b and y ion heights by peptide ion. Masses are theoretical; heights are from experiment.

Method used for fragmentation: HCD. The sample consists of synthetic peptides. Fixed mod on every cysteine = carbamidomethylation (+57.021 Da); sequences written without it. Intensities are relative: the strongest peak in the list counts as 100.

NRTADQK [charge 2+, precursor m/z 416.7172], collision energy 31
BEGIN PEAKS
147.113;15 [y1]
222.122;2 [b4^2+]
271.151;5 [b2]
275.171;13 [y2]
372.199;2 [b3]
390.198;2 [y3]
443.236;6 [b4]
558.263;100 [b5]
562.283;1 [y5]
686.322;13 [b6]
END PEAKS

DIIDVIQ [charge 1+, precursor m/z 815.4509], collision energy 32
BEGIN PEAKS
147.076;18 [y1]
229.118;74 [b2]
260.160;21 [y2]
342.202;22 [b3]
457.229;100 [b4]
556.298;22 [b5]
END PEAKS

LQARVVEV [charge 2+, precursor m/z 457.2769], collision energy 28
BEGIN PEAKS
118.086;80 [y1]
242.150;22 [b2]
247.129;15 [y2]
398.737;12 [b7^2+]
568.357;24 [b5]
667.425;57 [b6]
672.404;100 [y6]
796.468;82 [b7]
800.462;44 [y7]
END PEAKS

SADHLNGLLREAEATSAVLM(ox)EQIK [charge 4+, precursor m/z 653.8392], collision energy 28
BEGIN PEAKS
147.113;15 [y1]
159.076;3 [b2]
260.197;7 [y2]
332.670;3 [y5^2+]
388.255;5 [y3]
389.212;22 [y6^2+]
411.162;3 [b4]
438.747;12 [y7^2+]
474.265;3 [y8^2+]
493.251;5 [b14^3+]
517.298;20 [y4]
524.246;3 [b5]
526.934;5 [b15^3+]
539.294;3 [b10^2+]
639.333;8 [b12^2+]
650.341;3 [b19^3+]
664.333;61 [y5]
699.353;3 [b20^3+]
703.855;42 [b13^2+]
739.373;54 [b14^2+]
768.385;5 [y14^2+]
777.417;100 [y6]
780.418;7 [y21^3+]
789.897;31 [b15^2+]
808.395;7 [b8]
833.413;24 [b16^2+]
842.439;2 [y23^3+]
868.932;44 [b17^2+]
876.486;36 [y7]
918.466;36 [b18^2+]
947.523;10 [y8]
975.008;5 [b19^2+]
1034.555;7 [y9]
1177.076;3 [b22^2+]
END PEAKS

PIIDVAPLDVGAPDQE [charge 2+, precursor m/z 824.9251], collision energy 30
BEGIN PEAKS
148.060;6 [y1]
211.144;15 [b2]
276.119;15 [y2]
324.228;8 [b3]
391.146;6 [y3]
439.255;23 [b4]
488.199;100 [y4]
538.324;14 [b5]
559.236;9 [y5]
609.361;22 [b6]
616.257;6 [y6]
706.413;2 [b7]
715.326;5 [y7]
819.497;2 [b8]
934.524;10 [b9]
1033.593;4 [b10]
1040.490;9 [y10]
1090.614;3 [b11]
1111.527;2 [y11]
1161.651;6 [b12]
END PEAKS

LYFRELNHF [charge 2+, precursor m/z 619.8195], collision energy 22
BEGIN PEAKS
166.086;7 [y1]
277.155;6 [b2]
303.145;25 [y2]
417.188;9 [y3]
481.746;6 [y7^2+]
530.272;4 [y4]
537.280;100 [b8^2+]
563.277;9 [y8^2+]
580.324;2 [b4]
709.367;5 [b5]
815.416;3 [y6]
822.451;12 [b6]
936.494;51 [b7]
962.484;12 [y7]
1073.553;5 [b8]
1125.548;2 [y8]
END PEAKS

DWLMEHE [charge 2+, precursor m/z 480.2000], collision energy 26
BEGIN PEAKS
148.060;16 [y1]
285.119;22 [y2]
302.114;67 [b2]
329.647;1 [y5^2+]
414.162;16 [y3]
415.198;7 [b3]
422.687;3 [y6^2+]
545.202;49 [y4]
658.286;100 [y5]
END PEAKS

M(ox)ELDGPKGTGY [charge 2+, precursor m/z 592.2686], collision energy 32
BEGIN PEAKS
182.081;62 [y1]
239.103;40 [y2]
263.137;10 [y5^2+]
277.085;83 [b2]
340.150;6 [y3]
390.169;61 [b3]
397.172;3 [y4]
505.196;13 [b4]
525.267;12 [y5]
562.218;4 [b5]
622.320;39 [y6]
659.271;1 [b6]
679.341;100 [y7]
787.365;2 [b7]
794.368;85 [y8]
844.387;4 [b8]
907.452;59 [y9]
945.435;7 [b9]
1002.456;5 [b10]
1036.495;12 [y10]
END PEAKS

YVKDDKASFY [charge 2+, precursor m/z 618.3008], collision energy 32
BEGIN PEAKS
182.081;31 [y1]
263.139;27 [b2]
329.150;27 [y2]
375.195;2 [b6^2+]
416.182;2 [y3]
454.230;5 [b8^2+]
487.235;70 [y8^2+]
506.261;8 [b4]
527.764;7 [b9^2+]
536.769;27 [y9^2+]
615.314;10 [y5]
621.288;8 [b5]
730.341;16 [y6]
749.383;5 [b6]
820.420;10 [b7]
845.368;47 [y7]
907.452;12 [b8]
973.463;100 [y8]
1054.520;6 [b9]
1072.531;9 [y9]
END PEAKS

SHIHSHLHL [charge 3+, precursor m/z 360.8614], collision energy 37
BEGIN PEAKS
132.102;12 [y1]
225.098;100 [b2]
238.124;2 [b4^2+]
260.156;3 [y4^2+]
269.161;44 [y2]
338.182;41 [b3]
382.245;5 [y3]
475.241;15 [b4]
562.273;7 [b5]
606.336;3 [y5]
699.332;3 [b6]
END PEAKS